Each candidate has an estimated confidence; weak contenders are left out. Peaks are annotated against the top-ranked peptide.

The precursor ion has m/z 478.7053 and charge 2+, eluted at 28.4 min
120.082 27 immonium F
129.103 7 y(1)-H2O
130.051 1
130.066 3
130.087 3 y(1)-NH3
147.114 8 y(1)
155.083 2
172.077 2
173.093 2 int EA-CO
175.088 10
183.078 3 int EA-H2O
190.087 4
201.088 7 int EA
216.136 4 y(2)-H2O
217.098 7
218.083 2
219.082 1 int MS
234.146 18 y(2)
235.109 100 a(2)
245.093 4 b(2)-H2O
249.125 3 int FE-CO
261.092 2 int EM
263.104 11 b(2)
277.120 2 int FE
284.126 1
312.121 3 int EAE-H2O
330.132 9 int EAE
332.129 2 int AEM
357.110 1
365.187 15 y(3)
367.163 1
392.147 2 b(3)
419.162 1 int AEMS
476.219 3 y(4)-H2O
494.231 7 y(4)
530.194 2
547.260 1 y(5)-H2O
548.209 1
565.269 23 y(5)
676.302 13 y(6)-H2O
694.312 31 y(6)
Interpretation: DFEAEMSK, probability 99%
Mods: none; Formula: C40H61N9O16S; Monoisotopic mass: 955.3957 Da; Precursor mass error: +0.4 ppm; Cleavages seen: 6 of 7; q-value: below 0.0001; Observed mass: 955.396 Da; Stretches of unproven order: D1-F2

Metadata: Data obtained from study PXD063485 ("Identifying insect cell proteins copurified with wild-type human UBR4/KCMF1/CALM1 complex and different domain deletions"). The specimen is from Trichoplusia ni. Conditions of this sample: strain: High Five cells; material: purified recombinant human UBR4/KCMF1/CALM1 complex with copurified insect proteins; extract: HisTrap affinity and size-exclusion purification. Protease: trypsin. Spectra from Orbitrap Exploris 480, fragmentation method HCD.